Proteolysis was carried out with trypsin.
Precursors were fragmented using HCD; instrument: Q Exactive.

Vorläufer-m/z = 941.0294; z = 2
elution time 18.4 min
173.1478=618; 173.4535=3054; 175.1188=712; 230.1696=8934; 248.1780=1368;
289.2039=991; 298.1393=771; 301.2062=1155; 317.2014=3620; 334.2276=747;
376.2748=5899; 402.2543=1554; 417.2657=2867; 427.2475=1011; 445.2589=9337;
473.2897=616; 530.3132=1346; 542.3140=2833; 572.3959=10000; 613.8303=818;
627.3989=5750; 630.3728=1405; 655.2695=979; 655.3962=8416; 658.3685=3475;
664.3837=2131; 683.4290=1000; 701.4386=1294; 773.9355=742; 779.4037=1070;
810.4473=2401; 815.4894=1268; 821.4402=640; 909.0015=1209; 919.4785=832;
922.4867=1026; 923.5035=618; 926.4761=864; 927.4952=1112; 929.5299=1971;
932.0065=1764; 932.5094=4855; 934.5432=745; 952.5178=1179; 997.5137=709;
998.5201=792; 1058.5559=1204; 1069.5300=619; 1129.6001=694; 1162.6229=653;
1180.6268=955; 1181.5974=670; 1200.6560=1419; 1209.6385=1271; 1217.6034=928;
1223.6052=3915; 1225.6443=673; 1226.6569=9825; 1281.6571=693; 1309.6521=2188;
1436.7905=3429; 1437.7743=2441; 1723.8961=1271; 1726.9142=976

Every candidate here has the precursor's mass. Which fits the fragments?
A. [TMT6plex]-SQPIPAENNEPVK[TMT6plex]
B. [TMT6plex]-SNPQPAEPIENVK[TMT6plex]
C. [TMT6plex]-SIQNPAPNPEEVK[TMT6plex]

A
Matched b and y fragment ions: 17 for A, 2 for B and 2 for C.

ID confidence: 0.99
Fragment annotation:
  572.3959 y3
  1226.6569 y9
  445.2589 b2
  230.1696 intact tag
  655.3962 b4
  376.2748 y1
  627.3989 a4
  932.5094 parent-NH3++
  317.2014 b1
  1436.7905 y11
  417.2657 a2
  542.3140 b3
  1309.6521 b10
  929.5299 y6
  701.4386 y4
  1209.6385 y9-NH3
  815.4894 y5
  1058.5559 y7
  952.5178 b7
  427.2475 b2-H2O
  683.4290 y4-H2O
  289.2039 a1
  655.2695 PAENNE internal
  1180.6268 b9
  613.8303 y9++
  298.1393 PAE internal
  1129.6001 y8
  1281.6571 a10